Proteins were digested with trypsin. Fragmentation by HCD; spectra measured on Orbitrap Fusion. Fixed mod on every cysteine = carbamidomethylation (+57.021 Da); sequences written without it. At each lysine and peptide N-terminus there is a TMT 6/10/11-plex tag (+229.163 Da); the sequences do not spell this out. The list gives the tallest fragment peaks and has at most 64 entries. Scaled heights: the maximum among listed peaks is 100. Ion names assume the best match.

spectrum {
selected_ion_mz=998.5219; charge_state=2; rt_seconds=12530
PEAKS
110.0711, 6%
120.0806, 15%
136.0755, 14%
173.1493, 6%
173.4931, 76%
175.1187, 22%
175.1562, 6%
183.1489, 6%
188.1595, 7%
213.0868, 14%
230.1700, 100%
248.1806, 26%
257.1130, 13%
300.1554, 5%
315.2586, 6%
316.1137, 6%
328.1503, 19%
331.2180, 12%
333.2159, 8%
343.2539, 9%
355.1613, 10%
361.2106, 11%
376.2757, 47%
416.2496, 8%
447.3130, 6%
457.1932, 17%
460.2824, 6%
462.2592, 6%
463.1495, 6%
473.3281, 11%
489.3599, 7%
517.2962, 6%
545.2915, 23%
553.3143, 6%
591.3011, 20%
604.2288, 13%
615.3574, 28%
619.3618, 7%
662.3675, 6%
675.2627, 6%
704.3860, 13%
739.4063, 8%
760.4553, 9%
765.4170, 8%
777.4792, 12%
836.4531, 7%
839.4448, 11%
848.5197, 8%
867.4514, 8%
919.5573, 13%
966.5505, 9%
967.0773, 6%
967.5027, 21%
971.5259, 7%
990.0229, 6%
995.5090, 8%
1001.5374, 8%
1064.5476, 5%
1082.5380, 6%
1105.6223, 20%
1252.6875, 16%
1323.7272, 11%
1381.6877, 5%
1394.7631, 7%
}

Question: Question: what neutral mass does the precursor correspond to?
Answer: 1995.029 Da, i.e. (m/z − 1.00728) × 2.

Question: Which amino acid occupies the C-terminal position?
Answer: Arginine, R.

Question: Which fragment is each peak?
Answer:
136.08 → imm Y
175.12 → y1
230.17 → cleaved tag
333.22 → a1
361.21 → b1
462.26 → b2
591.30 → b3
615.36 → y5
704.39 → b4
867.45 → b5
995.51 → b6
1001.54 → y9
1082.54 → b7
1381.69 → b10

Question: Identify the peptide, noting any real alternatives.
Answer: MTELYQSLADLNNVR [0.99]

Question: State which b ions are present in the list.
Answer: b1, b2, b3, b4, b5, b6, b7 and b10.

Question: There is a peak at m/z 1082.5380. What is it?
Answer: m/z 1082.5380 = b7; the first 7 residues (MTELYQS), charge 1+.

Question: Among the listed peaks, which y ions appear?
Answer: y1, y5 and y9.

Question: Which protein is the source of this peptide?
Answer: Dystrophin (DMD, Q5GN48), residues 3077 to 3091; the same sequence is also encoded elsewhere (other genes: 2).